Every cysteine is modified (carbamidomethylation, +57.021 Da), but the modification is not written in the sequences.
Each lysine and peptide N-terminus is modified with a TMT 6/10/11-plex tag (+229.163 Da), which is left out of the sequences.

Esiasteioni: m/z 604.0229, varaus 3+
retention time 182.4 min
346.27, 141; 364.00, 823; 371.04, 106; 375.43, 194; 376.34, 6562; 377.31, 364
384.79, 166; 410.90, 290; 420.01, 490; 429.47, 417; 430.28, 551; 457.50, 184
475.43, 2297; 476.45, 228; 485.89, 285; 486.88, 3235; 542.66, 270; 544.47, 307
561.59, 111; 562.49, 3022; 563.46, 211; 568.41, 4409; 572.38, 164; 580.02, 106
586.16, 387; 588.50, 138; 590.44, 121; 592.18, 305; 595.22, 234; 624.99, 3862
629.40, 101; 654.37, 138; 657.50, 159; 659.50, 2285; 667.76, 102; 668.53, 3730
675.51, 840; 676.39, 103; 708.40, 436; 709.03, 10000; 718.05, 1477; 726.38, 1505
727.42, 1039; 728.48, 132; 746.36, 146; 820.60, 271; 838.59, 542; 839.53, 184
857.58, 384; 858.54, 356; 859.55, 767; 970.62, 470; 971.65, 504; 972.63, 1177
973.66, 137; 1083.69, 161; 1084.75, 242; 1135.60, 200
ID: VADACLIYLSVK
Estimated probability: 99%
Matched intensity: 82%
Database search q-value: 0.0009
From protein: TELO2-interacting protein 1 homolog (TTI1, O43156)
Position in protein: 1007-1018
Organism: Homo sapiens
Measured neutral mass: 1809.047 Da
Peak identities: [(376.34, "y1"), (377.31, "y1+i"), (420.01, "y5²⁺"), (430.28, "b6²⁺"), (475.43, "y2"), (486.88, "b7²⁺"), (544.47, "y3-H2O"), (562.49, "y3"), (563.46, "y3+i"), (568.41, "b8²⁺ or b4-H2O"), (624.99, "b9²⁺"), (659.50, "b10-H2O²⁺"), (668.53, "b10²⁺"), (675.51, "y4"), (676.39, "y4+i"), (709.03, "b11-H2O²⁺"), (718.05, "b11²⁺"), (820.60, "y5-H2O"), (838.59, "y5"), (839.53, "y5+i"), (859.55, "b6"), (972.63, "b7"), (973.66, "b7+i"), (1135.60, "b8")]

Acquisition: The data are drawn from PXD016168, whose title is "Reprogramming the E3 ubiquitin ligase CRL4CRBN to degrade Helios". The sample under study is from Homo sapiens. Experimental condition: run type: fraction series; strain: Jurkat; material: cells; health: T-cell acute lymphoblastic leukemia cell line; time: 4 hours; tmt channels: vehicle (DMSO) x3, ALV1 1 µM, ALV2 1 µM; fraction: 10. Cleaved with trypsin. The instrument was Orbitrap Fusion Lumos, and the fragmentation method was CID. The fragment scans are low resolution (about ±0.5 m/z).